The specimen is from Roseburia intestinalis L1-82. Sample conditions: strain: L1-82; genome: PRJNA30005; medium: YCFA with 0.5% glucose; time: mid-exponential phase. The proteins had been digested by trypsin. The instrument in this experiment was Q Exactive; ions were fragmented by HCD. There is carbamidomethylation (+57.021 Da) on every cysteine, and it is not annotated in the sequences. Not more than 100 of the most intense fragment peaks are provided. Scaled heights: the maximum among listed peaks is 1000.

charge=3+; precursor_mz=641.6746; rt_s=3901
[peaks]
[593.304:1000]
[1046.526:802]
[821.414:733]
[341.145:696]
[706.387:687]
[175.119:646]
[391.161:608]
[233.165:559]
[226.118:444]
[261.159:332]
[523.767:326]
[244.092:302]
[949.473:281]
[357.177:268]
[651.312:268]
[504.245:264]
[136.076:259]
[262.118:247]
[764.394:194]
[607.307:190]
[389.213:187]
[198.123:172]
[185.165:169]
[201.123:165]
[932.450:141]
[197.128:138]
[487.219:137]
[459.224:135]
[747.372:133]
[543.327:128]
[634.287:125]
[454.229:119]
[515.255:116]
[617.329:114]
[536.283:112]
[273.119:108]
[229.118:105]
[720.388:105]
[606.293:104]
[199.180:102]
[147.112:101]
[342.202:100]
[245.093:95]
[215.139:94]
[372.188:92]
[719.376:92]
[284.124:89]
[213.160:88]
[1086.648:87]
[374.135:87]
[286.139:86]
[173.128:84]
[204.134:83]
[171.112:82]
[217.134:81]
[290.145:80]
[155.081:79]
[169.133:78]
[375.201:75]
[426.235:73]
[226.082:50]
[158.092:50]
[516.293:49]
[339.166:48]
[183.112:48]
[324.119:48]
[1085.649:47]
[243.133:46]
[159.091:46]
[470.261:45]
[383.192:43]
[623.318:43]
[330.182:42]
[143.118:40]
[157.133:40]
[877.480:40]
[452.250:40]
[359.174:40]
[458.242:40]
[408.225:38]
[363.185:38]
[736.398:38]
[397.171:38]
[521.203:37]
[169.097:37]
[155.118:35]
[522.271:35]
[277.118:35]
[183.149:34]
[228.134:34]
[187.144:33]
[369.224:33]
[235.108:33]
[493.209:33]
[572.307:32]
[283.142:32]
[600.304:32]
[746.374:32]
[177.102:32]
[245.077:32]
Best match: FIFNEIIPQDLGFVDR - 99%
Intensity explained: 74%
Bonds covered: 14 of 15
Source protein: DNA-directed RNA polymerase subunit beta' (rpoC, C7GG92)
Species: Roseburia intestinalis
Observed mass: 1922.002 Da
Order not fixed by the main ion series: F1-I2
Fragment assignments:
143.118: LG-CO internal
158.092: y1-NH3
171.112: LG internal
175.119: y1
198.123: PQ-CO internal
201.123: DL-CO internal
215.139: EI-CO internal
226.082: NE-H2O internal
226.118: PQ internal
229.118: DL internal
233.165: a2
243.133: EI internal
244.092: NE internal
261.159: b2
262.118: FN internal
273.119: y2-NH3
286.139: DLG internal
290.145: y2
339.166: NEI-H2O internal
341.145: PQD internal
357.177: NEI internal
372.188: y3-NH3
375.201: IFN internal
389.213: y3
391.161: FNE internal
408.225: b3
454.229: IPQD internal
470.261: NEII internal
504.245: IFNE internal
515.255: y9-NH3^2+
522.271: b4
523.767: y9^2+
536.283: y4
593.304: y5
623.318: a5
634.287: b5-NH3
651.312: b5
706.387: y6
736.398: a6
747.372: b6-NH3
764.394: b6
821.414: y7
877.480: b7
932.450: y8-NH3
949.473: y8
1046.526: y9